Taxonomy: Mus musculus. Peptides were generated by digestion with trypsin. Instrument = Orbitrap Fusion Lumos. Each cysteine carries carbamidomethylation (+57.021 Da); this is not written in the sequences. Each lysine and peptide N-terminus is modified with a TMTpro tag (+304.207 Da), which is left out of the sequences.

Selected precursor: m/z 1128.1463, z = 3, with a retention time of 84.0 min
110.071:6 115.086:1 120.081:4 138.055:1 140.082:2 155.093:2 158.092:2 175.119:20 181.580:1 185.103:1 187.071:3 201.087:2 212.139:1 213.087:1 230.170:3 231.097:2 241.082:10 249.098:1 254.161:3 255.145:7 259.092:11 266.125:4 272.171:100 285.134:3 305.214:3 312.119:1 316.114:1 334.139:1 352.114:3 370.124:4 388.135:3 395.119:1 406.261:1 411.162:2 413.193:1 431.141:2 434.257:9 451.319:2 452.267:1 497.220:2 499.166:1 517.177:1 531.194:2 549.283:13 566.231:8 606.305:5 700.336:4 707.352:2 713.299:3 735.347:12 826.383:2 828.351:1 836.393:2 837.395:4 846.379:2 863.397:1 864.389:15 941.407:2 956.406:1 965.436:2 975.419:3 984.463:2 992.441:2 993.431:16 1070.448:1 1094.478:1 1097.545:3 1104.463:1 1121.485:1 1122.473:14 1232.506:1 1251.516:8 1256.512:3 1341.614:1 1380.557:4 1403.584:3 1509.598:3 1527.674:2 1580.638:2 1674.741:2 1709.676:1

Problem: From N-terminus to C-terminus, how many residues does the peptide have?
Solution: 26 residues long.

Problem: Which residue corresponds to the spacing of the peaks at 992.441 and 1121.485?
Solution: The gap amounts to 129.044; the matching residue is glutamate (E) at residue mass 129.043.

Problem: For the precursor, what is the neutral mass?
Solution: M = (m/z − 1.00728) × 3 = 3381.417 Da.

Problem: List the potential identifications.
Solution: ENGEEEEEEEAEFGEEDLFHQQGDPR
Est. probability: 90%

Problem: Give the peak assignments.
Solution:
imm. H	110.071
imm. F	120.081
y1-NH3	158.092
y1	175.119
int. GE	187.071
int. EA	201.087
int. DP	213.087
int. EE-CO	231.097
int. EE-H2O	241.082
y2-H2O	254.161
y2-NH3	255.145
int. EE	259.092
int. HQ	266.125
y2	272.171
int. FH	285.134
whole tag	305.214
int. GEE	316.114
int. EFG	334.139
int. EEE-H2O	370.124
int. EEE	388.135
a1	406.261
int. FHQ	413.193
int. GEED	431.141
b1	434.257
int. EEEE	517.177
y6	700.336
y7	837.395
b5-NH3	846.379
b5	863.397
b6-NH3	975.419
y8	984.463
b6	992.441
y17-H2O^2	993.431
y9	1097.545
b7-NH3	1104.463
b7	1121.485
precursor-NH3^3	1122.473
y21-H2O^2	1251.516
y11	1341.614
y23-H2O^2	1380.557
y13	1527.674
y14	1674.741